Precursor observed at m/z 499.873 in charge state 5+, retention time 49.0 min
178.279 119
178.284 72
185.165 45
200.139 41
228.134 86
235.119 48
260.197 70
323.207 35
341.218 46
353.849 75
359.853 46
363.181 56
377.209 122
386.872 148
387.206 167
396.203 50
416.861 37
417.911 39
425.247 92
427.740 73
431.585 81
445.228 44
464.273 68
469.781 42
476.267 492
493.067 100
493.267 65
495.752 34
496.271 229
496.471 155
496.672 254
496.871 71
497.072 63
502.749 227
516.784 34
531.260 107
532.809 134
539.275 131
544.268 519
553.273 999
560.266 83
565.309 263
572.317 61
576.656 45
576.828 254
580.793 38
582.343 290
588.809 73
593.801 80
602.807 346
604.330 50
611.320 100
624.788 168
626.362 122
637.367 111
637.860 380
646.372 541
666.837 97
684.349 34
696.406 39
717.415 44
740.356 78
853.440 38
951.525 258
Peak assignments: 200.139 internal VQ-CO, 228.134 internal VQ, 235.119 internal PH, 260.197 y2, 341.218 internal QVI, 427.740 y7++, 464.273 y12+++, 476.267 y8++, 496.271 parent-H2O^5, 496.471 parent-NH3^5, 496.672 parent-NH3^5 isotope, 496.871 parent-NH3^5 2nd isotope, 497.072 parent-NH3^5 3rd isotope, 502.749 b9++, 532.809 y9++, 544.268 b10-H2O++, 553.273 b10++, 582.343 y10++, 593.801 b11-H2O++, 602.807 b11++, 604.330 y5, 637.367 y11-H2O++, 637.860 y11-NH3++, 646.372 y11++, 666.837 b12++, 717.415 y6, 951.525 y8
Top hit: ERRGDYLGGTVQVIPHITNELK - 0.90
Formula: C109H179N33O34; Calculated mass: 2494.3292 Da; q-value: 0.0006; Taxon: Bacillus subtilis; Precursor neutral mass: 2494.329 Da

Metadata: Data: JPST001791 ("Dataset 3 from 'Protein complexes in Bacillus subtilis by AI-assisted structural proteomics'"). The sample was obtained from Bacillus subtilis subsp. subtilis str. 168. Sample details: strain: 168; material: cells, soluble proteome; treatment: in-cell crosslinking with DSSO; extract: crosslinked peptides enriched by cation exchange and size exclusion chromatography. Protein cleavage by trypsin. MS/MS acquired on Orbitrap Fusion Lumos.